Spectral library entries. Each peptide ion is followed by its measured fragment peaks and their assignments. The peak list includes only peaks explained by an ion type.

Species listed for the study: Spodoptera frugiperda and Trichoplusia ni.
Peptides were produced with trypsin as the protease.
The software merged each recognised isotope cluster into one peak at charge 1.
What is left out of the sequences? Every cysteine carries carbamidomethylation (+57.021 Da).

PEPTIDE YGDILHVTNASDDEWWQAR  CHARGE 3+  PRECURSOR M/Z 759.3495
136.076	463	Y immonium
159.092	560	W immonium
175.119	158	y1
221.089	93	b2
246.157	206	y2
251.151	108	int(LH)
336.119	123	b3
374.208	282	y3
560.294	999	y4
699.349	267	b6
746.376	767	y5
798.418	237	b7
857.399	211	y6-H2O
875.420	315	y6
899.463	108	b8
990.449	358	y7
1013.507	102	b9
1084.541	215	b10
1105.465	409	y8
1192.504	316	y9
1478.633	96	y12
1530.666	135	b14
Assignment confidence: firm

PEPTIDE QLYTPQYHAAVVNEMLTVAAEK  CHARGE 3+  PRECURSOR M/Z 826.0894
136.076	999	Y immonium
214.155	914	a2
224.139	138	b2-H2O
226.084	469	int(NE-H2O)
226.120	136	int(PQ)
242.150	343	b2
244.094	304	int(NE)
347.191	269	y3
388.185	239	b3-NH3
418.231	347	y4
489.235	273	b4-NH3
517.302	143	y5
597.278	164	int(PQYHA)
627.816	226	b11-H2O++
668.317	358	int(PQYHAA)
713.357	270	b6-H2O
731.433	403	y7
862.473	315	y8
991.508	266	y9
1013.486	326	b8-H2O
1084.524	381	b9-H2O
1105.559	630	y10
1109.535	255	y20-NH3++
1155.555	739	b10-H2O
1156.537	268	b10-NH3
1204.625	457	y11
1255.614	191	b11-NH3
1374.729	248	y13
1445.765	266	y14
1971.007	906	y18
Assignment confidence: firm